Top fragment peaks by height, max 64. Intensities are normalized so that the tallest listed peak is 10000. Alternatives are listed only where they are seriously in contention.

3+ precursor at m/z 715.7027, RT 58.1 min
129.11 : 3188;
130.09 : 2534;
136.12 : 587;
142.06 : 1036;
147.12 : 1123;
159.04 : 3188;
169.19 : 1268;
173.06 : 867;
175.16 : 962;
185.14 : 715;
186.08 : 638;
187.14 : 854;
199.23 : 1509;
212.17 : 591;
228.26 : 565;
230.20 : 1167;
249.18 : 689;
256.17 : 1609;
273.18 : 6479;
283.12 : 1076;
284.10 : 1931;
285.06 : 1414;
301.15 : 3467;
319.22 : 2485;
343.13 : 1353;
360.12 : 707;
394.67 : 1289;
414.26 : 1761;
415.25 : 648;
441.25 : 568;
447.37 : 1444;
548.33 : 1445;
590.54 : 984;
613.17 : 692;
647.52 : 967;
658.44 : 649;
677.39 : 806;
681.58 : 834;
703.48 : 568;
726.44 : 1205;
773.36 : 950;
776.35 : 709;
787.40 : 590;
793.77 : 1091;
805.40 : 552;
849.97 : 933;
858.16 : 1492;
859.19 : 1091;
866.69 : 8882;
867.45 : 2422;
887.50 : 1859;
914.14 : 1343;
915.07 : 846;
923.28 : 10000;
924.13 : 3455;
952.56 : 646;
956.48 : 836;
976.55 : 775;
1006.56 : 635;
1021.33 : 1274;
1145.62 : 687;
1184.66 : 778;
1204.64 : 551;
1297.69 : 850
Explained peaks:
147.12 y1 +K
319.22 y3 +GD
447.37 y4 +K
548.33 y5 +T
647.52 y6 +V
776.35 y7 +E
1006.56 y9 +TE
866.69 y16^2+
923.28 y17^2+ +L
301.15 b2 +NW
414.26 b3 +L
849.97 b15^2+
129.11 y1-18
887.50 y8-18
283.12 b2-18
284.10 b2-17
273.18 a2
914.14 b16^2+ or y17-18^2+
159.04 imm(W)
415.25 b3 isotope
First choice: NWLGLNRGDLTEEVTKGDK
Estimated confidence: confident, 99%
Mods: none
Elemental formula: C92H149N27O32
Monoisotopic mass: 2144.0862 Da
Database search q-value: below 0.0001
From protein: Malate synthase G (glcB, I7FMS9)
Protein's organism: Mycolicibacterium smegmatis
Precursor neutral mass: 2144.086 Da
Stretches of unproven order: N1-W2, G4-L10, T11-E12, G17-D18

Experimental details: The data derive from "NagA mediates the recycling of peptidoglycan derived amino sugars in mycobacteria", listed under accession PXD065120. Sample organism: Mycolicibacterium smegmatis. Digestion of the proteins employed trypsin. Acquisition was done on Orbitrap Fusion. The fragment scans are low resolution (about ±0.5 m/z).